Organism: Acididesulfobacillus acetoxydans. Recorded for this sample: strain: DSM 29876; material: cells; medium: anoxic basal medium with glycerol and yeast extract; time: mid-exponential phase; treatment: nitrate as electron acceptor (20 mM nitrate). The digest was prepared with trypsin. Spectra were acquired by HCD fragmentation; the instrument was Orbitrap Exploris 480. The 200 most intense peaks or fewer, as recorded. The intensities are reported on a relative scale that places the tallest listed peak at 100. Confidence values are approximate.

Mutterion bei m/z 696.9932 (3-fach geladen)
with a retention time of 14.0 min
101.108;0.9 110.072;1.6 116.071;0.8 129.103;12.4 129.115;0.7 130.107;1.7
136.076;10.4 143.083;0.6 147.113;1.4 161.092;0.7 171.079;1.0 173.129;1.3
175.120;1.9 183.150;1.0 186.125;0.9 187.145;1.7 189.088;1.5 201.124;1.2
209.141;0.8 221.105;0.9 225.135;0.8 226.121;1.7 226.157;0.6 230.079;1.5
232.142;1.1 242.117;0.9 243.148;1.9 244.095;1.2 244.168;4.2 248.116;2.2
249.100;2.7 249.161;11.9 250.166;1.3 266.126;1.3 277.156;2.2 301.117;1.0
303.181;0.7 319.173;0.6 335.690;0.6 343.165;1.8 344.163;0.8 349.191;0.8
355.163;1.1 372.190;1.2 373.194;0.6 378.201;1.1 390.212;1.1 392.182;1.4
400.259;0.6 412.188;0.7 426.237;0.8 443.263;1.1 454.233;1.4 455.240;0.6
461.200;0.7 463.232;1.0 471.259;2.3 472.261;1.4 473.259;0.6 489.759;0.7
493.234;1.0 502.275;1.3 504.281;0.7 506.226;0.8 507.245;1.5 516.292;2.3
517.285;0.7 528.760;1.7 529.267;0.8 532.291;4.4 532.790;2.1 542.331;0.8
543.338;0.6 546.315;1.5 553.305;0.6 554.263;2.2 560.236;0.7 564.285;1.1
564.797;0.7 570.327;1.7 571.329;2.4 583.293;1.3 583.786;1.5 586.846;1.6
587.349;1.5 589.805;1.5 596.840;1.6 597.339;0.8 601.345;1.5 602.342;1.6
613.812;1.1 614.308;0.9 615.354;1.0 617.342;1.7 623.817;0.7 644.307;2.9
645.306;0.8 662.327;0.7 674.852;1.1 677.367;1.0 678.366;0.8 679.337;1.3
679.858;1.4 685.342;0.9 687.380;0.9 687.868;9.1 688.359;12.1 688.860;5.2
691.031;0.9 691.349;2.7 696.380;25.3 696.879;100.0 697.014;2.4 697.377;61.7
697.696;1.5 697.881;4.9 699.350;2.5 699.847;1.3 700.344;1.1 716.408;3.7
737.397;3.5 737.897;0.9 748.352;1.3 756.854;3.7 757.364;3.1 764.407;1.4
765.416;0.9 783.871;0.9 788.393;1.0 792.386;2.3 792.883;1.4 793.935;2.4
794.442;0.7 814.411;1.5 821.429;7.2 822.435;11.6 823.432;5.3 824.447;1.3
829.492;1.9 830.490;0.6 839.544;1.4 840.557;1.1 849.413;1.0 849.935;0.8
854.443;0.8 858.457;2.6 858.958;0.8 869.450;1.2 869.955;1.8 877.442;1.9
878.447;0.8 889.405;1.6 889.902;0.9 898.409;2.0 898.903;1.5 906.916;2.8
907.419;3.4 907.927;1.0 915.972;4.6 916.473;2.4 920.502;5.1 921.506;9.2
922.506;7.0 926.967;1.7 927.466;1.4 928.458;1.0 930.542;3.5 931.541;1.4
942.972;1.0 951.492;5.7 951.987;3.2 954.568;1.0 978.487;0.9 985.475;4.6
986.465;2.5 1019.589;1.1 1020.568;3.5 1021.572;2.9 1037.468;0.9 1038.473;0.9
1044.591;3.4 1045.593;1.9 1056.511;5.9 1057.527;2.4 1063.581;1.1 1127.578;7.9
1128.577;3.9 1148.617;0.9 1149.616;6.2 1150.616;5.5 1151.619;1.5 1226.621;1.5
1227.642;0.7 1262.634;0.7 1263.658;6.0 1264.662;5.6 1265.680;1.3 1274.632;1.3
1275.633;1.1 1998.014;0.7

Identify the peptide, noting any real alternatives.
YIDNAN[Deamidated]GNGLAGNGLHESGSK
P(correct): 0.90
Runners-up: YIDNANGN[Deamidated]GLAGNGLHESGSK (prob. 0.05)

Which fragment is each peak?
y1 147.113; y4 378.201; y5 507.245; y6 644.307; y8 814.411; y9 928.458; y10 985.475; y10^2 493.234; y11 1056.511; y11^2 528.760; y13 1226.621; y13^2 613.812; y15^2 699.350; y16^2 756.854; y17^2 792.386; y18^2 849.413; y19^2 906.916; b2 277.156; b3 392.182; b4 506.226; y1-H2O 129.103; y14-NH3^2 662.327; y16-NH3^2 748.352; y17-NH3^2 783.871; y19-NH3^2 898.409; b5-NH3 560.236; a2 249.161; AN[Deamidated]G internal 244.095; DNA internal 301.117; IDN internal 343.165; imm K 101.108; imm H 110.072; imm Y 136.076; y1-H2O 13C 130.107; a2 13C 250.166; y6 13C 645.306; y15^2 13C 699.847; y15^2 13C2 700.344; y17^2 13C 792.883; y19^2 13C 907.419; y19^2 13C2 907.927

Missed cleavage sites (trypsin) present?
No site was missed.

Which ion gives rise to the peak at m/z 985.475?
Ion y10 is the peak at m/z 985.475: the last 10 residues (GNGLHESGSK), charge 1+.

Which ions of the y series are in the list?
y1, y4, y5, y6, y8, y9, y10, y11, y13, y15, y16, y17, y18 and y19.